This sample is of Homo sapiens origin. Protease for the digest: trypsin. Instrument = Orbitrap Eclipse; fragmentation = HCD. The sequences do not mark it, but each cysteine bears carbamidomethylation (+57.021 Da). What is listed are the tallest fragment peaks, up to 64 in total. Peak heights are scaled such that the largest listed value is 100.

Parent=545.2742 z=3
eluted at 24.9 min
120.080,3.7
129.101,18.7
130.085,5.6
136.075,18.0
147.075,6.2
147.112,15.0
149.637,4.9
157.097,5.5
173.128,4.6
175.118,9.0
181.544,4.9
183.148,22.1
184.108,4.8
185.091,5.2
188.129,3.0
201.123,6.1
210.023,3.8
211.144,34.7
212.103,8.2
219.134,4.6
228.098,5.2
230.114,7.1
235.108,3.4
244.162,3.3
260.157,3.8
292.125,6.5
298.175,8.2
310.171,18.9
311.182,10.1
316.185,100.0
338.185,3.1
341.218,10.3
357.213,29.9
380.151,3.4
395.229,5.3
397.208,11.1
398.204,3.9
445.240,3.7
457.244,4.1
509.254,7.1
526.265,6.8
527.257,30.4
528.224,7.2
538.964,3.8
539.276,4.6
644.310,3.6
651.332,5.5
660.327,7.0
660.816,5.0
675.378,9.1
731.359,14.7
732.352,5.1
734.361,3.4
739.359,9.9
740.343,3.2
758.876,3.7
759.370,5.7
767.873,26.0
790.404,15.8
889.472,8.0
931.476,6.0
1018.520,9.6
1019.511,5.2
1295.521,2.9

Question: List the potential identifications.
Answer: VGGTSDVEVN(+0.98)EKKDR (confidence 0.99)

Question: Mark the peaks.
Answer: 175.12 y1 | 675.38 y5 | 790.40 y6 | 889.47 y7 | 445.24 y7++ | 1018.52 y8 | 660.33 y11++ | 739.36 y13++ | 767.87 y14++ | 157.10 b2 | 129.10 a2

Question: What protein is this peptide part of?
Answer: 60 kDa heat shock protein, mitochondrial (HSPD1, P10809), residues 406 to 420.

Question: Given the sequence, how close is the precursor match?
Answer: The m/z should be 545.2724 in theory, so the error is +3.2 ppm.

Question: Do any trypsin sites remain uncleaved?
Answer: The number of missed sites is 2: after K12 and K13.

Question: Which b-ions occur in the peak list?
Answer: b2.